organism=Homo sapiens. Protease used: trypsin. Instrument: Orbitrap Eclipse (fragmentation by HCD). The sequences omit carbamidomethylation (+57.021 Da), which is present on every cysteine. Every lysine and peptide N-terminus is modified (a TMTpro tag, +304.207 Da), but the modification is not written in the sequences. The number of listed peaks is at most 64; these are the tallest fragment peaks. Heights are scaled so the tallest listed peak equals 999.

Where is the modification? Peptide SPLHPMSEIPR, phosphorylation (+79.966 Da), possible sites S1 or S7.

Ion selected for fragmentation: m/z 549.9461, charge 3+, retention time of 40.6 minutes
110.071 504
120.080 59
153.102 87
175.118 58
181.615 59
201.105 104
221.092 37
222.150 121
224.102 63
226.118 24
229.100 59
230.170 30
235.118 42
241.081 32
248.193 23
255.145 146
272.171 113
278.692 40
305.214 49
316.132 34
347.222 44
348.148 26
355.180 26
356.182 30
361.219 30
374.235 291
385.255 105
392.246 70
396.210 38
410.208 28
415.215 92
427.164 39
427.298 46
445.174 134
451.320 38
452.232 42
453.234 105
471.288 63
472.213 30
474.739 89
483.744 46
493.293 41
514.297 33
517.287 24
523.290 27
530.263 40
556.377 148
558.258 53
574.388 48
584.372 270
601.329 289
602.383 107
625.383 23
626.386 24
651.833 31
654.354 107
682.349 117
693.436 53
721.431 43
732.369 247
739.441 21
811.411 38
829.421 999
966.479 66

Fits S1, not S7: y5 at 601.329, y6 at 732.369 and y7 at 829.421. The modification is on S1: S(ph)PLHPMSEIPR.

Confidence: 0.99
Explained peaks:
mz,ion
110.071,Imm-H
175.118,y1
201.105,int PM-CO
229.100,int PM
235.118,int HP
255.145,y2-NH3
272.171,y2
305.214,cleaved tag
316.132,int PMS
361.219,b4-H3PO4^2
385.255,y3
410.208,b4^2
415.215,y7^2
445.174,int PMSE
471.288,b2-H3PO4
472.213,b1
474.739,y8-H2O^2
483.744,y8^2
514.297,y4
517.287,parent-H3PO4^3
558.258,int PMSEI
584.372,b3-H3PO4
601.329,y5
654.354,a3
682.349,b3
721.431,b4-H3PO4
732.369,y6
811.411,y7-H2O
829.421,y7
966.479,y8